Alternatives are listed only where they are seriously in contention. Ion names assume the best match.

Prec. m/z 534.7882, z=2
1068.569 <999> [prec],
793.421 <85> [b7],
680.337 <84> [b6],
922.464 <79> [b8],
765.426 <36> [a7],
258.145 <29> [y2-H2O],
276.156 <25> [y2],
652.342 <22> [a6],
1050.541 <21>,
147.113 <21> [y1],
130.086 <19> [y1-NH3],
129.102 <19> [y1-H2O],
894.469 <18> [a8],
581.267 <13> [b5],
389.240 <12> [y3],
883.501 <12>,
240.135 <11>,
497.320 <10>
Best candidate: RSYSSVIEK (confidence 99%)
Chemical formula: C46H77N13O16
Error: +0.7 ppm
Intensity explained: 96%
Cleavages seen: 4 of 8
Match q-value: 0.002
Protein's organism: Homo sapiens
Neutral mass: 1067.562 Da
Order taken from the database: R1-S5

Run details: Derived from Homo sapiens. The sample: material: primary tumor tissue (colon); clinical group: gastrointestinal stromal tumor; extract: HLA class I peptides (W6/32 immunoprecipitation). Sample preparation did not include digestion with a protease. Instrument: Orbitrap Ascend.